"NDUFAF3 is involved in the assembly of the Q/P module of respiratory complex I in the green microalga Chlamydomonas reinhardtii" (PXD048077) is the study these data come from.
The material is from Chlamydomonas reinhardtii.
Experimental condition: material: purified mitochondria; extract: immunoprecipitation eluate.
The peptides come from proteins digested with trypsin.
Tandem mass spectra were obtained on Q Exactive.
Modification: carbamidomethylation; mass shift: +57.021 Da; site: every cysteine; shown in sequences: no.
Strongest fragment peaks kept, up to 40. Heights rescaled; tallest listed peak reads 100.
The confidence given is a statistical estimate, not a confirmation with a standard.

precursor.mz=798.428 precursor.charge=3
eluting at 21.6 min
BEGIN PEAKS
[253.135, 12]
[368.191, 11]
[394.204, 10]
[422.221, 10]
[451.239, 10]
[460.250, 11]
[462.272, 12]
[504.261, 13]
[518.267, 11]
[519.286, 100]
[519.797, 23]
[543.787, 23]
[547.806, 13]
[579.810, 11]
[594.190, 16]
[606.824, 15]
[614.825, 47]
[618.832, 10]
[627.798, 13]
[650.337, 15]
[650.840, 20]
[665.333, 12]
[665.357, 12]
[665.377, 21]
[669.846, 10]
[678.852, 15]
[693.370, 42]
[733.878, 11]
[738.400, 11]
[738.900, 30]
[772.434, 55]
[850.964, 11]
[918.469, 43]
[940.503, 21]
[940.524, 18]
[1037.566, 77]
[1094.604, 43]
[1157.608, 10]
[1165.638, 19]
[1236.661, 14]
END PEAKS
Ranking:
  THVVQQPQPAAAAGPPAPAAAVSTR (confidence 90%)
Matched intensity: 73%
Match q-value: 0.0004
Protein: AB hydrolase-1 domain-containing protein (CHLRE_10g451100v5, A0A2K3DB73)
Position in protein: 96-120
Taxon: Chlamydomonas reinhardtii
Observed mass: 2392.262 Da
Annotated peaks: 368.191 is internal QPAA, 462.272 is y4, 519.286 is y11^2, 543.787 is b10^2, 547.806 is y12^2, 614.825 is b12^2, 618.832 is y14^2, 650.337 is b13^2, 650.840 is b13^2 M+1, 665.377 is a6, 669.846 is b14-H2O^2, 678.852 is b14^2, 693.370 is b6, 738.400 is y17^2, 772.434 is y8, 850.964 is y19^2, 918.469 is b8, 940.524 is y10, 1037.566 is y11, 1094.604 is y12, 1157.608 is b11, 1165.638 is y13, 1236.661 is y14